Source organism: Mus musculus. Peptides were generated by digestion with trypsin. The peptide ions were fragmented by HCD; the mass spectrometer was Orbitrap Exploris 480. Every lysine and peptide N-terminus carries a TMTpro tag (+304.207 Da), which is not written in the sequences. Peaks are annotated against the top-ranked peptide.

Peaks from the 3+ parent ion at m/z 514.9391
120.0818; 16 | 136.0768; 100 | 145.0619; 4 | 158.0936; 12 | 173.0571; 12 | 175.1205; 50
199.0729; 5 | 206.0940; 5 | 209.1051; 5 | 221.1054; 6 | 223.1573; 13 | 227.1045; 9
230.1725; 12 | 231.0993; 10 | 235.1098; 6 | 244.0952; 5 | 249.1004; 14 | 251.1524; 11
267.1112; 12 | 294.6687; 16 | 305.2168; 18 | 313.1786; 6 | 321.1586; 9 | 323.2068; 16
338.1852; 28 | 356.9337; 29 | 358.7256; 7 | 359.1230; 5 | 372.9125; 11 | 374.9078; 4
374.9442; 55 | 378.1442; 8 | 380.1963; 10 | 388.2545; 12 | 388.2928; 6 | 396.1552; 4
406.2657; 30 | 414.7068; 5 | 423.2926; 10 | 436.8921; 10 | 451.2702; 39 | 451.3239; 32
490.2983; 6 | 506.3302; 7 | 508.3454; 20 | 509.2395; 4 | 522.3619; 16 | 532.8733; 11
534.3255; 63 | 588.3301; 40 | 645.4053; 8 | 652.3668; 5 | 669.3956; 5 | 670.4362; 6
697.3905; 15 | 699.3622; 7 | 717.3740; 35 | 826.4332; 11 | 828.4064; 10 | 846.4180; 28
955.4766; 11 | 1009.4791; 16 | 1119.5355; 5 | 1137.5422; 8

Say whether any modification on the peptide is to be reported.
No modification to report.

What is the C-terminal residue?
Arginine, R.

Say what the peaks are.
y1 = 175.1205, y2 = 338.1852, y3 = 451.2702, y4 = 588.3301, y4++ = 294.6687, y5 = 717.3740, y6 = 846.4180, y7 = 1009.4791, y8 = 1137.5422, b1 = 406.2657, b2 = 534.3255, b3 = 697.3905, b4 = 826.4332, b5 = 955.4766, y1-NH3 = 158.0936, y2-NH3 = 321.1586, y5-H2O = 699.3622, y6-H2O = 828.4064, y6-H2O++ = 414.7068, y8-H2O = 1119.5355, a2 = 506.3302, a3 = 669.3956, int. HI-CO = 223.1573, int. EH-H2O = 249.1004, int. HI = 251.1524, int. EH = 267.1112, int. EEH-H2O = 378.1442, int. EHI = 380.1963, int. EEH = 396.1552, int. EEHI = 509.2395, imm. Y = 136.0768, intact tag = 305.2168

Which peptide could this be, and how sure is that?
TQYEEHIYR
Confidence: near certain